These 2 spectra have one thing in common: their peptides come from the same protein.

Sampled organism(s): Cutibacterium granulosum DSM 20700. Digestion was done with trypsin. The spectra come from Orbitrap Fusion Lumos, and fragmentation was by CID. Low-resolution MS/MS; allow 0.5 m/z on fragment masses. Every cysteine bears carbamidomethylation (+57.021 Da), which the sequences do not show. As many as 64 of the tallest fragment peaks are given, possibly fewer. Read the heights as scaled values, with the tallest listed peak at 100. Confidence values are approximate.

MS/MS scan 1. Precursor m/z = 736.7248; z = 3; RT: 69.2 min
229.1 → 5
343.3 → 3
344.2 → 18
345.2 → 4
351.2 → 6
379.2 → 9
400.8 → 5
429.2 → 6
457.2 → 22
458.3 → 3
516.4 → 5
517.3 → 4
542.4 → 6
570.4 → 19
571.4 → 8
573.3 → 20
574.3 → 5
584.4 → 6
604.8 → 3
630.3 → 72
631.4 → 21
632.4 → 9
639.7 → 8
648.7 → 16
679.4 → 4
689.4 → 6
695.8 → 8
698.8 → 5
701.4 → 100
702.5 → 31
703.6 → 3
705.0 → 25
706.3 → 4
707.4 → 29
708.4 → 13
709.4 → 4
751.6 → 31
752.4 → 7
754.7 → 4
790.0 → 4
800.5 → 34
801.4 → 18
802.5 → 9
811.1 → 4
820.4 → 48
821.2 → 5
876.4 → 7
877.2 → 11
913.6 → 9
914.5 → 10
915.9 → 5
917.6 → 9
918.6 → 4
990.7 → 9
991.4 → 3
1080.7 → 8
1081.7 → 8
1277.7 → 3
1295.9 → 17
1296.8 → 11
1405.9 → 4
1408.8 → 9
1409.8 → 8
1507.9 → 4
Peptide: DLDLLHPIYSQLVAGGHFGR [99%]
Labelled peaks:
229.1 → 5 <b2>
343.3 → 3 <?>
344.2 → 18 <b3>
345.2 → 4 <?>
351.2 → 6 <y7^2+>
379.2 → 9 <y3>
400.8 → 5 <y8^2+>
429.2 → 6 <?>
457.2 → 22 <b4>
458.3 → 3 <b4 13C>
516.4 → 5 <y4>
517.3 → 4 <?>
542.4 → 6 <a5>
570.4 → 19 <b5>
571.4 → 8 <b5 13C>
573.3 → 20 <y5>
574.3 → 5 <y5 13C>
584.4 → 6 <b10^2+>
604.8 → 3 <?>
630.3 → 72 <y6>
631.4 → 21 <y6 13C>
632.4 → 9 <?>
639.7 → 8 <b11-H2O^2+ or b11-NH3^2+>
648.7 → 16 <b11^2+>
679.4 → 4 <a6>
689.4 → 6 <b6-H2O>
695.8 → 8 <?>
698.8 → 5 <?>
701.4 → 100 <y7>
702.5 → 31 <y7 13C>
703.6 → 3 <?>
705.0 → 25 <b12^2+>
706.3 → 4 <?>
707.4 → 29 <b6>
708.4 → 13 <b6 13C>
709.4 → 4 <?>
751.6 → 31 <y14^2+>
752.4 → 7 <?>
754.7 → 4 <b13^2+>
790.0 → 4 <b14^2+>
800.5 → 34 <y8>
801.4 → 18 <y8 13C>
802.5 → 9 <?>
811.1 → 4 <y15-H2O^2+>
820.4 → 48 <y15^2+>
821.2 → 5 <?>
876.4 → 7 <y16^2+>
877.2 → 11 <?>
913.6 → 9 <y9>
914.5 → 10 <?>
915.9 → 5 <?>
917.6 → 9 <b8>
918.6 → 4 <b8 13C>
990.7 → 9 <y18^2+>
991.4 → 3 <?>
1080.7 → 8 <b9>
1081.7 → 8 <?>
1277.7 → 3 <b11-H2O>
1295.9 → 17 <?>
1296.8 → 11 <?>
1405.9 → 4 <?>
1408.8 → 9 <b12>
1409.8 → 8 <b12 13C>
1507.9 → 4 <b13>

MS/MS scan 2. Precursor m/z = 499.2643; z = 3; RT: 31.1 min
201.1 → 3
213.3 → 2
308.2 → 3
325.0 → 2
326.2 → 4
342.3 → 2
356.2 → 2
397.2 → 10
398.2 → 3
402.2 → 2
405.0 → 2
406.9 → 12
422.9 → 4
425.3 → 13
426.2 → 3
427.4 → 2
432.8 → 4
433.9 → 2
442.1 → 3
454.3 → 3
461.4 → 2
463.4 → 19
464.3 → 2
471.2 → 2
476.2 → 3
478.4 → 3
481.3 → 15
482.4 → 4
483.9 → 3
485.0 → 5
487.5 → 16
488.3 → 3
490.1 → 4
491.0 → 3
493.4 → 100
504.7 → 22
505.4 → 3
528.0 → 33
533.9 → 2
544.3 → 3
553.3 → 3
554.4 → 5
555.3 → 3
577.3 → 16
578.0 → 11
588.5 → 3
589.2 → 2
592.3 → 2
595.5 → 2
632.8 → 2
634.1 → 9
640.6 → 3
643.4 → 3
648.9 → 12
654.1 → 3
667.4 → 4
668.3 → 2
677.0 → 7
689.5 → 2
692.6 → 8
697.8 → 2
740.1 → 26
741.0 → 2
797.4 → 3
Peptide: QTIVEIGYDSSRK [99%]
Labelled peaks:
201.1 → 3 <?>
213.3 → 2 <?>
308.2 → 3 <?>
325.0 → 2 <?>
326.2 → 4 <?>
342.3 → 2 <?>
356.2 → 2 <?>
397.2 → 10 <?>
398.2 → 3 <?>
402.2 → 2 <?>
405.0 → 2 <?>
406.9 → 12 <y7^2+>
422.9 → 4 <?>
425.3 → 13 <b4-NH3>
426.2 → 3 <b4-NH3 13C>
427.4 → 2 <?>
432.8 → 4 <?>
433.9 → 2 <?>
442.1 → 3 <?>
454.3 → 3 <?>
461.4 → 2 <?>
463.4 → 19 <y8^2+>
464.3 → 2 <?>
471.2 → 2 <?>
476.2 → 3 <?>
478.4 → 3 <?>
481.3 → 15 <?>
482.4 → 4 <?>
483.9 → 3 <?>
485.0 → 5 <?>
487.5 → 16 <?>
488.3 → 3 <?>
490.1 → 4 <?>
491.0 → 3 <?>
493.4 → 100 <precursor-H2O^3+>
504.7 → 22 <?>
505.4 → 3 <?>
528.0 → 33 <y9^2+>
533.9 → 2 <?>
544.3 → 3 <?>
553.3 → 3 <?>
554.4 → 5 <?>
555.3 → 3 <?>
577.3 → 16 <y10^2+>
578.0 → 11 <?>
588.5 → 3 <?>
589.2 → 2 <?>
592.3 → 2 <y5>
595.5 → 2 <?>
632.8 → 2 <?>
634.1 → 9 <y11^2+>
640.6 → 3 <?>
643.4 → 3 <?>
648.9 → 12 <?>
654.1 → 3 <?>
667.4 → 4 <?>
668.3 → 2 <?>
677.0 → 7 <?>
689.5 → 2 <?>
692.6 → 8 <?>
697.8 → 2 <?>
740.1 → 26 <?>
741.0 → 2 <?>
797.4 → 3 <?>

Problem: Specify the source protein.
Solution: S-adenosylmethionine synthase (metK, U1GJ98).

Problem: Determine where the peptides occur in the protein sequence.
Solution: QTIVEIGYDSSRK (72-84), DLDLLHPIYSQLVAGGHFGR (357-376).

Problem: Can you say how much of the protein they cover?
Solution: Residues covered: 33; residues in the protein: 397; coverage: 8%.